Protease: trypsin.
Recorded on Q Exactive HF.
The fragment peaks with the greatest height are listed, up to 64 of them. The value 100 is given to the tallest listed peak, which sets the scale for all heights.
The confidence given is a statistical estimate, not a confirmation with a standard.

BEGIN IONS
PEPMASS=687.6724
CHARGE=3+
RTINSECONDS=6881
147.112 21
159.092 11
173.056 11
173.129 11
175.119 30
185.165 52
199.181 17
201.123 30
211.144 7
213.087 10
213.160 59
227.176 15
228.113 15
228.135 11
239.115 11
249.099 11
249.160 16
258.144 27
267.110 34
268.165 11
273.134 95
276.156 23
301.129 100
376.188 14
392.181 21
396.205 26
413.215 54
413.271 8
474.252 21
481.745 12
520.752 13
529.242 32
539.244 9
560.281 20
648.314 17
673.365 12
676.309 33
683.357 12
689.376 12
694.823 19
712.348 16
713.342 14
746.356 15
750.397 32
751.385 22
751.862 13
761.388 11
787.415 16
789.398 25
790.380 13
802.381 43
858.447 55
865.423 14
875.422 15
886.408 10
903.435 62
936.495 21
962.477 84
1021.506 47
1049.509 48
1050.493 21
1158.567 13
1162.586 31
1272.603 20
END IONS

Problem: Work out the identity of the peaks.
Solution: 147.112 -> y(1)+; 228.135 -> int(IN); 239.115 -> int(HE-CO); 249.099 -> int(HE-H2O); 258.144 -> y(2)-H2O+; 267.110 -> int(HE); 273.134 -> a(2)+; 276.156 -> y(2)+; 301.129 -> b(2)+; 376.188 -> int(LDF); 392.181 -> int(YLD); 396.205 -> b(3)-H2O+; 413.215 -> y(3)+; 520.752 -> b(8)++; 529.242 -> b(4)+; 560.281 -> y(4)+; 648.314 -> a(5)+; 673.365 -> y(5)+; 676.309 -> b(5)+; 694.823 -> b(11)++; 787.415 -> y(6)+; 789.398 -> b(6)+; 858.447 -> y(7)+; 886.408 -> b(7)-NH3+; 903.435 -> b(7)+; 962.477 -> y(15)++; 1021.506 -> y(8)+; 1158.567 -> y(9)+; 1272.603 -> y(10)+

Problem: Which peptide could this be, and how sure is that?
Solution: HYLDFINHYANLFHEK 99%

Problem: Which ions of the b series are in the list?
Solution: b2, b4, b5, b6, b7, b8 and b11.

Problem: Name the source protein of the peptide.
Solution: Cytoplasmic dynein 1 heavy chain 1 (DYNC1H1, Q14204), residues 3175 to 3190.